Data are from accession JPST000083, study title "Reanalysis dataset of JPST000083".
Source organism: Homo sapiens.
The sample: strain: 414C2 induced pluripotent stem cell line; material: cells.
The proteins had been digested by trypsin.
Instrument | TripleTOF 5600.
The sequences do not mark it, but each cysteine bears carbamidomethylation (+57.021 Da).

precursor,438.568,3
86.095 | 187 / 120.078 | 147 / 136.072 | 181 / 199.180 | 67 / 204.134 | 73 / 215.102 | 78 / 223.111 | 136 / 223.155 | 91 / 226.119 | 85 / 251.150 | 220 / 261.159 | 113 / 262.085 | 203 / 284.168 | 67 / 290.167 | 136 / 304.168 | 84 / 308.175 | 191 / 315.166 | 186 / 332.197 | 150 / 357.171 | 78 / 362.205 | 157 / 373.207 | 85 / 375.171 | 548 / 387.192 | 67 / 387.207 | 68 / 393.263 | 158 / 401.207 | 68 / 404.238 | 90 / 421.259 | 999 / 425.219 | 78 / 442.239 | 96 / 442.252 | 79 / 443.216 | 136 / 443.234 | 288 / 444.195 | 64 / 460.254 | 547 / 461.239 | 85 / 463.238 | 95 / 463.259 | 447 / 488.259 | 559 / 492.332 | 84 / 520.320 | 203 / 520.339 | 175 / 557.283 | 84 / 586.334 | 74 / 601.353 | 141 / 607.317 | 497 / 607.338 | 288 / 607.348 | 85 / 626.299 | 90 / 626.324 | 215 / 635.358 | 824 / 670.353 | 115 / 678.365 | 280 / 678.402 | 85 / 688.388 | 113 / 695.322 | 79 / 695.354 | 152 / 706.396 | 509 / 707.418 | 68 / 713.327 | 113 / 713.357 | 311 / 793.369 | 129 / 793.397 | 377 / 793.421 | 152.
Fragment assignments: y2 +NK at 261.159 | y3 +T at 362.205 | y4 +T at 463.259 | y5 +Y at 626.324 | y6 +S at 713.357 | y6++ at 357.171 | b2 +TC at 262.085 | b3 +L at 375.171 | b4 +L at 488.259 | b5 +I at 601.353 | b6 +S at 688.388 | y6-H2O at 695.322 | b6-H2O at 670.353 | imm L/I at 86.095
Match: TCLLISYTTNK - 0.99
PTMs: only the fixed ones
Elemental formula: C57H96N14O19S
Calculated mass: 1312.6697 Da
Intensity explained: 26%
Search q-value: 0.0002
Protein match: Cell division control protein 42 homolog (CDC42, P60953)
Position in protein: 17-27
Taxon: Homo sapiens
Neutral mass: 1312.682 Da
Residues whose order the peaks leave open: T1-C2, N10-K11